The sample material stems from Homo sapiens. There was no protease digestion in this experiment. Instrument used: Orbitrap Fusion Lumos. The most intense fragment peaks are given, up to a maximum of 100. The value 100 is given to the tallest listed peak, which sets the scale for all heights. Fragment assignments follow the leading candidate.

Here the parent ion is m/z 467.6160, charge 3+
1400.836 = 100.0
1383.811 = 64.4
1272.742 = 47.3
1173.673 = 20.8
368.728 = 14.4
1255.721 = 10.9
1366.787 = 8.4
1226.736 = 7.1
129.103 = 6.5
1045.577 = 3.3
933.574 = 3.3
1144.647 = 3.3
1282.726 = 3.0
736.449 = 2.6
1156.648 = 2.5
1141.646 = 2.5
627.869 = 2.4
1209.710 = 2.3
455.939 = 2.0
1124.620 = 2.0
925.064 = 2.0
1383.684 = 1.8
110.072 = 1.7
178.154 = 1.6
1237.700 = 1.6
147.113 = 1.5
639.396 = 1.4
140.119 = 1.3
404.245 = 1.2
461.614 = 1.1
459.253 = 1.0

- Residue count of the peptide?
  The peptide is 11 residues long.

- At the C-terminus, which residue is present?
  Lysine, written K.

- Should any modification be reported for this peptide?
  No modification to report.

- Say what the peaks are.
  y1 at 147.113; y8 at 1045.577; y9 at 1173.673; y10 at 1272.742; b9 at 1141.646; b10^2 at 627.869; y1-H2O at 129.103; y9-NH3 at 1156.648; y10-NH3 at 1255.721; b9-NH3 at 1124.620; b10-NH3 at 1237.700; precursor-H2O^3 at 461.614; precursor at 1400.836

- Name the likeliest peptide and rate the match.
  KVKSREREQIK
ID confidence: secure

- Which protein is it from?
  Keratin, type II cytoskeletal 1 (KRT1, P04264), residues 175 to 185.

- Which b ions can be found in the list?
  b9 and b10.

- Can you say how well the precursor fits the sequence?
  The m/z should be 467.6159 in theory, so the error is +0.2 ppm.